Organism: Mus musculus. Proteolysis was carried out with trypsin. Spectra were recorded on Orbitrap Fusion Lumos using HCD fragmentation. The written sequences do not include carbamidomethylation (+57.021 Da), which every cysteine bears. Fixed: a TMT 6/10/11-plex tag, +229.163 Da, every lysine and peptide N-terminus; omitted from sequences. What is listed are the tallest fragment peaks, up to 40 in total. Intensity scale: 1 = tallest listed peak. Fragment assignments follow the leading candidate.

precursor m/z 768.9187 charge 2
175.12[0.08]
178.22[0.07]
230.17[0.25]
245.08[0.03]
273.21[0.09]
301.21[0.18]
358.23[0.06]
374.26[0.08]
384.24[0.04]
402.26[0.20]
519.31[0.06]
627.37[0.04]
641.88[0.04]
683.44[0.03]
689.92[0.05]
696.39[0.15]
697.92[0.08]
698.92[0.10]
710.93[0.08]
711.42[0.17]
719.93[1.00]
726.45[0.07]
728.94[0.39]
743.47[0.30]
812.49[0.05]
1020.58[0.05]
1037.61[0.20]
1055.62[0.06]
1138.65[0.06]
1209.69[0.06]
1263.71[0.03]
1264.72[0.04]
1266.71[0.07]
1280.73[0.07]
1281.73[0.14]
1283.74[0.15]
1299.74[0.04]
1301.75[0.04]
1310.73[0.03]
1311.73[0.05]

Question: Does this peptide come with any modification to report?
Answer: Yes, phosphorylation on S5.

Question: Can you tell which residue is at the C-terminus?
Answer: Arginine, symbol R.

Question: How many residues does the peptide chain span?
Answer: Residue count: 9.

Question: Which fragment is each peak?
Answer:
- y1, 175.12
- intact tag, 230.17
- a1, 273.21
- b1, 301.21
- a2, 374.26
- b2-H2O, 384.24
- b2, 402.26
- y7-H3PO4 2+, 519.31
- b4, 627.37
- b5-H3PO4, 696.39
- parent-H3PO4 2+, 719.93
- y4-NH3, 726.45
- y4, 743.47
- y5-H3PO4, 812.49
- y7-H3PO4, 1037.61
- y8-H3PO4, 1138.65

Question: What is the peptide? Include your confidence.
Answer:
* ATPQS(+79.97)PKNR 99%

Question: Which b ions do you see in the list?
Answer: b1, b2 and b4.

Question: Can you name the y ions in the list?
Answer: y1 and y4.